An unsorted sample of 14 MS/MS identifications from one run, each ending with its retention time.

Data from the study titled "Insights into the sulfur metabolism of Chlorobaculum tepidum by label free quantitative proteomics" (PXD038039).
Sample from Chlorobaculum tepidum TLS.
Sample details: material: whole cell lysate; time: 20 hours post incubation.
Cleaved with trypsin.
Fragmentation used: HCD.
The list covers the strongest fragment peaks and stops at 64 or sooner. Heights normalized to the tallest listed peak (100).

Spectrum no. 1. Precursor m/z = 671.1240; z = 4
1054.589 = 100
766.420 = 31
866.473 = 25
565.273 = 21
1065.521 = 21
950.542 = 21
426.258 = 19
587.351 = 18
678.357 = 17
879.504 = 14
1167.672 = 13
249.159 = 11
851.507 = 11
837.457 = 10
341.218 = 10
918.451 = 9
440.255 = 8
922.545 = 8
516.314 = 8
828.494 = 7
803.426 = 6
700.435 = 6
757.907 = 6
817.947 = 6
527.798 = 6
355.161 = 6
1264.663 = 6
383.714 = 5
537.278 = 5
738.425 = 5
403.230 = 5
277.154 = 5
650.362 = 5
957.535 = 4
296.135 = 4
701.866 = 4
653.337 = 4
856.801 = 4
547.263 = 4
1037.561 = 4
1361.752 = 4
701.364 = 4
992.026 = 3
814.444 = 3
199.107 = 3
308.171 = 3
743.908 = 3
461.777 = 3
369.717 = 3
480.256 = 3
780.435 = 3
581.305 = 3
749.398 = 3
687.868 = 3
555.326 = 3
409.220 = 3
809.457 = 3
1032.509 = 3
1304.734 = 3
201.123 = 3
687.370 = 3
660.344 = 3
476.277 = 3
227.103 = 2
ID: LGVERPNIAPTATGHIPEQIALVER
Match confidence: very strong
Runners-up: none in contention
Fragment assignments:
int. PT	199.107
int. PE	227.103
int. TGH	296.135
int. GHI	308.171
int. PEQ	355.161
b7++	383.714
y3	403.230
int. TGHI	409.220
b8++	440.255
y4	516.314
y9++	527.798
b5	555.326
int. PTATGH	565.273
y5	587.351
y6	700.435
a7	738.425
b7-NH3	749.398
b15++	757.907
b7	766.420
b16++	814.444
y15++	817.947
y7	828.494
a8	851.507
y24+++	856.801
y16++	866.473
b8	879.504
a9	922.545
b9	950.542
y8	957.535
y9-NH3	1037.561
y9	1054.589
y10	1167.672
y11	1304.734
y12	1361.752
Eluted at 133.4 min

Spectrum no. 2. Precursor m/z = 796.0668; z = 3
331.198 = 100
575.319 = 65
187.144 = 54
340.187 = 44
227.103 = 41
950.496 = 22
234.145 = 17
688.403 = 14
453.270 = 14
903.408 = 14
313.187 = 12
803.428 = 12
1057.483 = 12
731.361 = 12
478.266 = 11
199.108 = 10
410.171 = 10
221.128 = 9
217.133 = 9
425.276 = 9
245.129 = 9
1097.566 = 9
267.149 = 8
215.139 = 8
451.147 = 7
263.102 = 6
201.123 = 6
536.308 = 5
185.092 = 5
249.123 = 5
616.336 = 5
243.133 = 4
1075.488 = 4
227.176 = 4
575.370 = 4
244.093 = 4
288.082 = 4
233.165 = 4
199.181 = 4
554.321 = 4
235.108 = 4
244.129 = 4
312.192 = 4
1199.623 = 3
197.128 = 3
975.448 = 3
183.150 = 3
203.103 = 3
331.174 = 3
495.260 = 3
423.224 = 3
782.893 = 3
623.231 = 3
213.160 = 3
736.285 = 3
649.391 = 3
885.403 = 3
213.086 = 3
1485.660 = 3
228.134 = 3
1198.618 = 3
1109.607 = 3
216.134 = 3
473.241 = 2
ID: TIPELIYDGDATFFDIPFPSK
Match confidence: very strong
Runners-up: none in contention
Fragment assignments:
int. PS	185.092
a2	187.144
b2-H2O	197.128
int. PE-CO	199.108
int. LI-CO	199.181
b2	215.139
y2-H2O	216.134
int. PF-CO	217.133
int. TF-CO	221.128
int. PE	227.103
int. LI	227.176
y2	234.145
int. FD-CO	235.108
int. EL	243.133
int. GDA	244.093
int. PF	245.129
int. TF	249.123
int. FD	263.102
int. DGD	288.082
b3	312.192
y3-H2O	313.187
y3	331.198
int. IPE	340.187
int. FFD	410.171
b4-H2O	423.224
int. YDGD	451.147
int. IPEL	453.270
int. FDIP	473.241
y4	478.266
b5-H2O	536.308
b5	554.321
y5	575.319
int. PELIY	616.336
b6-H2O	649.391
y6	688.403
int. PELIYD	731.361
y7	803.428
y8	950.496
y9	1097.566
y10	1198.618
y10 M+1	1199.623
Eluted at 183.5 min

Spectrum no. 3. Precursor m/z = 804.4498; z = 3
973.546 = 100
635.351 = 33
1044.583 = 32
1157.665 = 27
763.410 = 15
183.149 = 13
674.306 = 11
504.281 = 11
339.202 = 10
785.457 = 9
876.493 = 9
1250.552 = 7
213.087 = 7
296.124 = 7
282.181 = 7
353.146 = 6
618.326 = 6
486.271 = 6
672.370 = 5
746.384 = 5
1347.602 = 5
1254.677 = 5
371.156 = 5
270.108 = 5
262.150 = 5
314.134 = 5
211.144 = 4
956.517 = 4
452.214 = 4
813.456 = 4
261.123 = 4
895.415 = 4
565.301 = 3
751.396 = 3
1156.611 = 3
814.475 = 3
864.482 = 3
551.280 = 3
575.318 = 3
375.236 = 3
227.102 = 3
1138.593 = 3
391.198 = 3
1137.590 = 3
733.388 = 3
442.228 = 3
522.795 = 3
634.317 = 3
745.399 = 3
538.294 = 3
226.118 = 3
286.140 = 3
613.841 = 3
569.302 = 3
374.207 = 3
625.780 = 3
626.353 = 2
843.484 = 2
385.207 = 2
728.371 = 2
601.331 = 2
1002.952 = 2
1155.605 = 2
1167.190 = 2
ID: FDKLPAIGPDTVLAPIQPYLSR
Match confidence: very strong
Runners-up: none in contention
Fragment assignments:
int. LP-CO	183.149
int. LP	211.144
int. PD	213.087
int. QP	226.118
int. PY	261.123
y2	262.150
int. GPD	270.108
int. LPA	282.181
int. PDT-H2O	296.124
int. PDT	314.134
int. PIQ	339.202
int. GPDT	371.156
int. PYL	374.207
y3	375.236
b3	391.198
b4-H2O	486.271
b4	504.281
y9++	522.795
y4	538.294
int. PAIGPD	551.280
b11-H2O++	569.302
b5	601.331
y5-NH3	618.326
y5	635.351
b6	672.370
y6-H2O	745.399
y6-NH3	746.384
y6	763.410
b7	785.457
y7	876.493
y8-NH3	956.517
y8	973.546
y9	1044.583
b11-H2O	1137.590
b11-H2O M+1	1138.593
b11	1155.605
y10	1157.665
b12	1254.677
Probable co-eluting peptide: AGVDGLLIPDLPPEESEDFLER, charge 3, m/z 804.40; its peaks: b7 626.353, y7 895.415, y10 1250.552, y11 1347.602
Eluted at 172.8 min

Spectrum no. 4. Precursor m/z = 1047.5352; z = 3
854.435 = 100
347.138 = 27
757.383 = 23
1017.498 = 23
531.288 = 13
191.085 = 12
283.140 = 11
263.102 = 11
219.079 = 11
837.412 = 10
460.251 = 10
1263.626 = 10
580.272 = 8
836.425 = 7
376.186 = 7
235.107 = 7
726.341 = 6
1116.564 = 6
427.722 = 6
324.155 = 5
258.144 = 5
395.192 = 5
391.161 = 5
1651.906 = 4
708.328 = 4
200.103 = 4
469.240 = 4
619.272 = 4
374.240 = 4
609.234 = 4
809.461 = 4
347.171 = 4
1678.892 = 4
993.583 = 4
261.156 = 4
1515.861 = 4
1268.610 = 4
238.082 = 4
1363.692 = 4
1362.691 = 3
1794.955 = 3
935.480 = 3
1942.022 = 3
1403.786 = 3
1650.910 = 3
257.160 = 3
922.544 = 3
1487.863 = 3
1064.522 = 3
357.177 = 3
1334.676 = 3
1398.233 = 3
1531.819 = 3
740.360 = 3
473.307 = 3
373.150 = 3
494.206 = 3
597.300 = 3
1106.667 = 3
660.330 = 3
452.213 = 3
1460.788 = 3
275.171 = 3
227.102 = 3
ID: M(+15.99)AQFDYLINRPLTVQAFVYPPEAGQQK
Match confidence: very strong
Runners-up: none in contention
Fragment assignments:
a2	191.085
int. AQ	200.103
b2	219.079
int. PE	227.102
y2-H2O	257.160
y2-NH3	258.144
y2	275.171
b3-CH4SO	283.140
int. PPE	324.155
b3	347.138
int. AQF	347.171
int. QFD	391.161
int. PPEA	395.192
y8++	427.722
int. PPEAG	452.213
y4	460.251
b4	494.206
y5	531.288
int. PPEAGQ	580.272
b5	609.234
y6	660.330
y7-NH3	740.360
y7	757.383
y8-H2O	836.425
y8-NH3	837.412
y8	854.435
y9	1017.498
y10	1116.564
y11	1263.626
b10	1268.610
y12	1334.676
Probable co-eluting peptide: DFLAGDIVAQEGEFEVLNK, charge 2, m/z 1047.52; its peaks: y2 261.156, b2 263.102, y3 374.240, b3 376.186, y4 473.307, b6 619.272, y8 935.480, y9 1064.522, y12 1362.691
Eluted at 163.8 min

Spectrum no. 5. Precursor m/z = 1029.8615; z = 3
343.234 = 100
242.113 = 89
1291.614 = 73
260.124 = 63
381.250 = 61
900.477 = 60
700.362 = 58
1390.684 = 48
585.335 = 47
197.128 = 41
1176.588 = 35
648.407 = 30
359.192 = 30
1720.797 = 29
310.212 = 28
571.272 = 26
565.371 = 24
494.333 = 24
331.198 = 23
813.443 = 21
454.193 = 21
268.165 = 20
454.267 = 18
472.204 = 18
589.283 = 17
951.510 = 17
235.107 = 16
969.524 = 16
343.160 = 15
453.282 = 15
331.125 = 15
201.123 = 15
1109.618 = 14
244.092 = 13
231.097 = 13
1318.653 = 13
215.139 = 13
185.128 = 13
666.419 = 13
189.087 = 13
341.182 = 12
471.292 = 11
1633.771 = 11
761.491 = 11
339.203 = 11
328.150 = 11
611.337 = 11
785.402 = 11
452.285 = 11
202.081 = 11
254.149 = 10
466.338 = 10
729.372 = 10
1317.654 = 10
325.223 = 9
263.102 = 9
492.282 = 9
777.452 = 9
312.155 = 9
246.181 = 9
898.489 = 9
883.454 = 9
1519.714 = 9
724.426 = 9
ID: TSAVTEPVLALATLSNEVDFESIDNQPVK
Match confidence: very strong
Runners-up: none in contention
Fragment assignments:
int. LA	185.128
b2	189.087
int. PV	197.128
int. VT	201.123
int. SN	202.081
int. TL	215.139
int. TE	231.097
int. DF-CO	235.107
b3-H2O	242.113
int. NE	244.092
y2	246.181
b3	260.124
int. DF	263.102
int. PVL	310.212
y3-H2O	325.223
int. TEP	328.150
int. SNE	331.125
a4	331.198
b4-H2O	341.182
int. NEV	343.160
y3	343.234
b4	359.192
int. PVLA	381.250
y4-H2O	453.282
y4-NH3	454.267
y4	471.292
int. PVLAL	494.333
int. PVLALA	565.371
b6-H2O	571.272
y5	585.335
b6	589.283
y6	700.362
b8	785.402
y7	813.443
y8-NH3	883.454
b9	898.489
y8	900.477
b10-H2O	951.510
b10	969.524
y10	1176.588
y11	1291.614
y12	1390.684
y13	1519.714
y14	1633.771
y15	1720.797
Eluted at 180.8 min

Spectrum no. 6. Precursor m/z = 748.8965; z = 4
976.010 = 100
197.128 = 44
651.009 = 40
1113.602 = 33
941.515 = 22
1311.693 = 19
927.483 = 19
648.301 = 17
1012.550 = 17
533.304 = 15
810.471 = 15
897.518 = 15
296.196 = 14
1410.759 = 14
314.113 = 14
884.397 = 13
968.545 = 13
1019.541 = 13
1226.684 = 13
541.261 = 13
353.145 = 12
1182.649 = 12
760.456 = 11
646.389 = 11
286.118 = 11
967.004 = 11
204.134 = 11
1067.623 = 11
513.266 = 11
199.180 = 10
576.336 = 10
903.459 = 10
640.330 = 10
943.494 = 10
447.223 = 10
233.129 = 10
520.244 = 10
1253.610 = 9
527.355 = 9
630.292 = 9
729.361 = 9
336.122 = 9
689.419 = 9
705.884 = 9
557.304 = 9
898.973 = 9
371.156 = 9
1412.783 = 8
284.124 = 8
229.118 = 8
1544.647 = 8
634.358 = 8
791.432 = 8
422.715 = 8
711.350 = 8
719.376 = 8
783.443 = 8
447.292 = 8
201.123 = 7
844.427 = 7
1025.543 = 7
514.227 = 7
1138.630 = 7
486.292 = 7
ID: STM(+15.99)IAAGVPVVPGSEGLVEDVAHAIETAKK
Match confidence: very strong
Runners-up: none in contention
Fragment assignments:
int. VP	197.128
int. VE-CO	201.123
int. VE	229.118
int. VPV	296.196
b3	336.122
int. PGSE	371.156
y4	447.292
b5	520.244
int. PGSEGL	541.261
y5	576.336
b7-H2O	630.292
b7	648.301
y19+++	651.009
y6	689.419
y13++	705.884
b8-H2O	729.361
y7	760.456
b9	844.427
y8	897.518
y17++	898.973
y18++	927.483
b10	943.494
y19-H2O++	967.004
y9	968.545
y19++	976.010
y20++	1025.543
y10	1067.623
y11	1182.649
y12	1311.693
y13	1410.759
Eluted at 174.5 min

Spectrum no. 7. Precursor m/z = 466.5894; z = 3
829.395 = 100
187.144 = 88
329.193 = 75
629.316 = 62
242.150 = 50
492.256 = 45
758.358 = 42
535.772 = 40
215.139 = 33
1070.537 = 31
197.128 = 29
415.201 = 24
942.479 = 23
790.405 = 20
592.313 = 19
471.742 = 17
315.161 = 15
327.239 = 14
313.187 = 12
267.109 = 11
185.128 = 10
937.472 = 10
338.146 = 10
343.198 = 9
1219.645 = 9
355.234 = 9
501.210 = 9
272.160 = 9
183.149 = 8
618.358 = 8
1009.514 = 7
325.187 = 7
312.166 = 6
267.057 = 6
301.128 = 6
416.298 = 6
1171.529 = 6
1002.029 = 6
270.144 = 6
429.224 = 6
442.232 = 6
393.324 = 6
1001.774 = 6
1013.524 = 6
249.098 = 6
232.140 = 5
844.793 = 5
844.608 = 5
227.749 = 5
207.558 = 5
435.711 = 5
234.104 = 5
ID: LTLGAIAEHYPGR
Match confidence: very strong
Runners-up: none in contention
Fragment assignments:
int. AI	185.128
a2	187.144
b2-H2O	197.128
b2	215.139
y2	232.140
int. LGA	242.150
int. EH-H2O	249.098
int. EH	267.109
int. TLG	272.160
int. HY	301.128
y3-NH3	312.166
int. GAIA	313.187
y5++	315.161
y3	329.193
int. AEH	338.146
int. TLGA	343.198
int. LGAI	355.234
y7++	415.201
y8++	471.742
y4	492.256
int. AEHY	501.210
y10++	535.772
y11++	592.313
y5	629.316
y6	758.358
y7	829.395
y8	942.479
y9	1013.524
y10	1070.537
Probable co-eluting peptide: ISGSGLKPIAFGDSDKLR, charge 4, m/z 466.01; its peaks: y3 416.298, y5 618.358, y7 790.405, y8 937.472
Eluted at 106.6 min

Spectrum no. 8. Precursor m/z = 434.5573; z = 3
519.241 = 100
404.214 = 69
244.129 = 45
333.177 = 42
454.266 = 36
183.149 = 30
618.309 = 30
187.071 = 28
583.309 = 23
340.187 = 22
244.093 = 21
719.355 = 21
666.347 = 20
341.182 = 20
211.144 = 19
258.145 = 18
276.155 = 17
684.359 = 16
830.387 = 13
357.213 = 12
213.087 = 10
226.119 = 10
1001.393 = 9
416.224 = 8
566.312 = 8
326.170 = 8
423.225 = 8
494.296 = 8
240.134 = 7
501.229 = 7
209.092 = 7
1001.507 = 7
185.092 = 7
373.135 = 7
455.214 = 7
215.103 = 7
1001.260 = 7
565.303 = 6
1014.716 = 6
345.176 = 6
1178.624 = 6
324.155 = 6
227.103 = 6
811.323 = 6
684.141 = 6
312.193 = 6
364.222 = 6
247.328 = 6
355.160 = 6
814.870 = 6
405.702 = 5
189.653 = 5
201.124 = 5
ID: KDPLETVDAGEK
Match confidence: very strong
Runners-up: none in contention
Fragment assignments:
int. PL-CO	183.149
int. DP-CO	185.092
int. DA	187.071
int. TV	201.124
int. PL	211.144
int. DP	213.087
int. VD	215.103
b2-H2O	226.119
b2-NH3	227.103
int. DAG	244.093
b2	244.129
y2-H2O	258.145
y2	276.155
b3-NH3	324.155
int. DPL	326.170
y3	333.177
int. PLE	340.187
b3	341.182
int. DAGE	373.135
y4	404.214
b4	454.266
int. DPLE	455.214
y5-H2O	501.229
y5	519.241
b5-H2O	565.303
b5	583.309
y6	618.309
b6-H2O	666.347
b6	684.359
y7	719.355
y8-H2O	830.387
Eluted at 64.7 min

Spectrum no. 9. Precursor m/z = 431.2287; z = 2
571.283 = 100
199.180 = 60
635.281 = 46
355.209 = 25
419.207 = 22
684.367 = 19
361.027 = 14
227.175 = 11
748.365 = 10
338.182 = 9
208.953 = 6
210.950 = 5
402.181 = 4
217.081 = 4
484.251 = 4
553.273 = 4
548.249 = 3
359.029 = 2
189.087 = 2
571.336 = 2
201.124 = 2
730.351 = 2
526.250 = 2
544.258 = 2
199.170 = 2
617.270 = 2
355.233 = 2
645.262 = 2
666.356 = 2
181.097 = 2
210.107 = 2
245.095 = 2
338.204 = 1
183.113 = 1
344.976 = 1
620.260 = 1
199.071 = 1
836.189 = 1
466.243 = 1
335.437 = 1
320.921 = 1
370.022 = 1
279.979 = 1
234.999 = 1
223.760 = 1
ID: LLSEPM(+15.99)R
Match confidence: very strong
Runners-up: none in contention
Fragment assignments:
int. LS-H2O	183.113
int. SE-CO	189.087
int. SE-H2O	199.071
a2	199.180
int. LS	201.124
int. SE	217.081
b2	227.175
int. PM(+15.99)	245.095
y3-CH4SO	355.209
y3-NH3	402.181
y3	419.207
y4-CH4SO	484.251
y4	548.249
y5-CH4SO	571.283
y5-H2O	617.270
y5	635.281
y6-CH4SO	684.367
y6-H2O	730.351
y6	748.365
Eluted at 49.5 min

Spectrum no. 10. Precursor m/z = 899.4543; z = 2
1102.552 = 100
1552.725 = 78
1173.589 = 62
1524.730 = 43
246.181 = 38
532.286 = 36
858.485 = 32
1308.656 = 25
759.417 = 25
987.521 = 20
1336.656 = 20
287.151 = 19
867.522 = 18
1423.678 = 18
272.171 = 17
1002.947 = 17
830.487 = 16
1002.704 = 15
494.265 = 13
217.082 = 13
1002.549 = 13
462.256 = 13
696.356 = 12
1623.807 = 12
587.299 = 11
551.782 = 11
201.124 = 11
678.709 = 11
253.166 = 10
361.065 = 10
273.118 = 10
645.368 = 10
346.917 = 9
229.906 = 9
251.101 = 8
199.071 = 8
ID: FRLDLGGVEDAYSEVK
Match confidence: very strong
Runners-up: none in contention
Fragment assignments:
int. SE-H2O	199.071
int. SE	217.082
y2	246.181
int. YS	251.101
b2-NH3	287.151
y4	462.256
b9++	494.265
b4	532.286
b10++	551.782
b11++	587.299
b5	645.368
y6	696.356
b7	759.417
a8	830.487
b8	858.485
b9	987.521
b10	1102.552
b11	1173.589
a12	1308.656
b12	1336.656
b13	1423.678
a14	1524.730
b14	1552.725
Eluted at 139.6 min

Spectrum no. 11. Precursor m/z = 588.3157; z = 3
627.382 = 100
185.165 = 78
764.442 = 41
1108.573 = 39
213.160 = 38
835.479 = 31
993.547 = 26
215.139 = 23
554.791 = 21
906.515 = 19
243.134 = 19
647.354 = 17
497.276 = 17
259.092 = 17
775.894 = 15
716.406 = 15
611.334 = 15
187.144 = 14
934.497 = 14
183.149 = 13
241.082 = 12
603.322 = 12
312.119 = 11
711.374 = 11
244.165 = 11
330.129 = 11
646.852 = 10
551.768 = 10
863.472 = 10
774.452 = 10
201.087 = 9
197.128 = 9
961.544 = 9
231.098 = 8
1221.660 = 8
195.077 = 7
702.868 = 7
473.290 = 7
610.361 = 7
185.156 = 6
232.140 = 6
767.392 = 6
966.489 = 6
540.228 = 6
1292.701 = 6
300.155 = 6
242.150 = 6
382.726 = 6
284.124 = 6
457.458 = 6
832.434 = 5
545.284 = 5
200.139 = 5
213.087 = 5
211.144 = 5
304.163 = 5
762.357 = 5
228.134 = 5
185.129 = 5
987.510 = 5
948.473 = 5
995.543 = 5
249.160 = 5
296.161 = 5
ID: VLEEALDSAAHPLLER
Match confidence: very strong
Runners-up: none in contention
Fragment assignments:
int. PL-CO	183.149
int. AL	185.129
a2	185.165
int. EA	201.087
int. PL	211.144
b2	213.160
int. LE-CO	215.139
int. EE-CO	231.098
int. EE-H2O	241.082
int. LE	243.134
int. EE	259.092
int. ALD	300.155
y2	304.163
int. EEA-H2O	312.119
int. EEA	330.129
y6++	382.726
y9++	497.276
y10++	554.791
y5-NH3	610.361
y11++	611.334
y5	627.382
y12++	646.852
y13++	711.374
y6	764.442
y14++	775.894
y15++	832.434
y7	835.479
y8	906.515
y9	993.547
y10	1108.573
y11	1221.660
y12	1292.701
Eluted at 122.6 min

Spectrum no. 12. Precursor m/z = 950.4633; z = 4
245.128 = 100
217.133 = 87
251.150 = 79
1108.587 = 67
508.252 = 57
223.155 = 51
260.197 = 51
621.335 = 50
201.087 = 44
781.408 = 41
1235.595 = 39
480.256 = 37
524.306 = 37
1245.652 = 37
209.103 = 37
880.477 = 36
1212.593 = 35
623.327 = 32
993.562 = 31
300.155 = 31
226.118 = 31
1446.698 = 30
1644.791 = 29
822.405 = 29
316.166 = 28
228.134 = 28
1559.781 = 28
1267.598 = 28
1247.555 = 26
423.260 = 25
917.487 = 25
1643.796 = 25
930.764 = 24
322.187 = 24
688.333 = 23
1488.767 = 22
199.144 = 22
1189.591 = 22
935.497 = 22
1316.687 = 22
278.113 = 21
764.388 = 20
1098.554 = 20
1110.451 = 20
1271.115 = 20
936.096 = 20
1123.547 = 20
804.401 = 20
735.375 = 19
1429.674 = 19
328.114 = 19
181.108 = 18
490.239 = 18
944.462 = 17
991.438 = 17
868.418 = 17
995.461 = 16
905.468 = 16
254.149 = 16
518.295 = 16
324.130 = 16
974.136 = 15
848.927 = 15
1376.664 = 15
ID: EAVAHINSLYNYALHLTMNPDDAHDLVQETYLK
Match confidence: very strong
Runners-up: none in contention
Fragment assignments:
int. AH-CO	181.108
b2	201.087
int. AH	209.103
int. HI-CO	223.155
int. IN	228.134
int. HI	251.150
y2	260.197
int. YN	278.113
b3	300.155
int. AHI	322.187
int. DAH	324.130
int. PDD	328.114
y3	423.260
a5	480.256
b5-H2O	490.239
b5	508.252
y4	524.306
b6	621.335
y10++	623.327
b12++	688.333
b7	735.375
y6-NH3	764.388
y6	781.408
b8-H2O	804.401
b8	822.405
b15++	848.927
y7	880.477
b16++	905.468
b9-H2O	917.487
b9	935.497
b25+++	936.096
y8	993.562
y17++	995.461
b10	1098.554
y9	1108.587
b11	1212.593
y10	1245.652
y11	1316.687
b13-NH3	1429.674
b13	1446.698
b14	1559.781
y14	1643.796
y14 M+1	1644.791
Eluted at 173.9 min

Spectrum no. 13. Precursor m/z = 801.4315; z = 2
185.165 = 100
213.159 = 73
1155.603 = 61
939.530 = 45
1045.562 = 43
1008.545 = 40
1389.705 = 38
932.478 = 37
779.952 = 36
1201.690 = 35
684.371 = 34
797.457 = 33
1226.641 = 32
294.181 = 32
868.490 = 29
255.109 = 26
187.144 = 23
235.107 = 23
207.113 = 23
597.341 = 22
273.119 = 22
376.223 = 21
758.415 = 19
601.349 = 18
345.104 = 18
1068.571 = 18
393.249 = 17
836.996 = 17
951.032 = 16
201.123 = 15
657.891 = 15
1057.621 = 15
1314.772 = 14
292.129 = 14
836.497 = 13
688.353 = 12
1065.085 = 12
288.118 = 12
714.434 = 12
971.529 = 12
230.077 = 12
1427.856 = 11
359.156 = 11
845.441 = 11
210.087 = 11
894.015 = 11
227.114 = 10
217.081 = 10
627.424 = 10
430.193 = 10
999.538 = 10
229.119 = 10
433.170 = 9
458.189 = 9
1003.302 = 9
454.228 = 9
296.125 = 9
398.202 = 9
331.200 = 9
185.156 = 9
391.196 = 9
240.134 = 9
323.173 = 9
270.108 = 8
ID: IVYASEAALSGFVFK
Match confidence: very strong
Runners-up: none in contention
Fragment assignments:
a2	185.165
int. LS	201.123
int. YA-CO	207.113
b2	213.159
int. SE	217.081
int. YA	235.107
int. ASE-H2O	270.108
int. ASE	288.118
int. SGF	292.129
y2	294.181
int. ASEA	359.156
b3	376.223
int. SGFV	391.196
y3	393.249
y5	597.341
y6	684.371
y7	797.457
y8	868.490
y9	939.530
y10	1068.571
y11	1155.603
y12	1226.641
y13	1389.705
Eluted at 152.1 min

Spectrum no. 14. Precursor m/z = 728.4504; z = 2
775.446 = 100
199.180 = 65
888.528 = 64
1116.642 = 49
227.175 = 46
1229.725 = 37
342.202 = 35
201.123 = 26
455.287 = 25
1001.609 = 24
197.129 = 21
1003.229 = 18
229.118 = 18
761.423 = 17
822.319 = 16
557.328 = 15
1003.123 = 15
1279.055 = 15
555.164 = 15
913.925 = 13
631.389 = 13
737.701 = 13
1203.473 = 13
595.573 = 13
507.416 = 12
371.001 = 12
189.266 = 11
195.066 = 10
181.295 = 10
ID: LILDLIGSIFPVR
Match confidence: very strong
Runners-up: none in contention
Fragment assignments:
int. PV	197.129
a2	199.180
int. SI	201.123
b2	227.175
int. LD	229.118
int. ILD	342.202
b4	455.287
y5	631.389
y7	775.446
y8	888.528
y9	1001.609
y10	1116.642
y11	1229.725
Eluted at 193.2 min